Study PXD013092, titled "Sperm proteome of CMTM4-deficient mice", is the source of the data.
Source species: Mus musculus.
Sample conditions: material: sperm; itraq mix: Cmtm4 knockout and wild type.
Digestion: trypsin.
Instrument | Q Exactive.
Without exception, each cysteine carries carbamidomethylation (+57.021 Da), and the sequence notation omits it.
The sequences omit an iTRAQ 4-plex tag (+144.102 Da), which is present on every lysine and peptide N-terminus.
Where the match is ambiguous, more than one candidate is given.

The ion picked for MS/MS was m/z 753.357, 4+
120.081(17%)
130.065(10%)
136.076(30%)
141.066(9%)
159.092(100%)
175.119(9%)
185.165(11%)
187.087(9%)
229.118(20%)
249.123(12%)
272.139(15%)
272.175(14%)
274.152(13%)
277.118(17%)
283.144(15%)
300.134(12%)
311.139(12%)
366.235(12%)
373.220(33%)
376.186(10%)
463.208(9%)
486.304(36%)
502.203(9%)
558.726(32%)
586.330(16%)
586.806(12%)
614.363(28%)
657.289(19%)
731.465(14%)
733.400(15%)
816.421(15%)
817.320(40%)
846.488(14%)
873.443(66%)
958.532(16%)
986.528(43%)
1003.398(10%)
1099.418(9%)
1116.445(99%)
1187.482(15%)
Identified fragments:
immonium W: 159.092
y8+: 1116.445
b7+: 873.443
b8+: 986.528
y6+: 817.320
b3+: 486.304
b2+: 373.220
y8++: 558.726
immonium Y: 136.076
b4+: 614.363
int(VE): 229.118
y5+: 657.289
int(EF): 277.118
immonium F: 120.081
a8+: 958.532
int(P(ox)W-CO): 272.139
int(FY-CO): 283.144
y9+: 1187.482
b6+: 816.421
b1+: 274.152
int(P(ox)W): 300.134
int(FY): 311.139
int(EF-CO): 249.123
int(VEF): 376.186
y7+: 1003.398
y1+: 175.119
y7++: 502.203
y3+: 463.208
y8-NH3+: 1099.418
Proposed sequence: EVIQSDGLWLVEFYAP(ox)WCGHCQR
Est. probability: 0.90
Formula: C133[13C]3H196N35[15N]O38S2
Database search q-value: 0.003
Taxon: Mus musculus
Precursor neutral mass: 3009.399 Da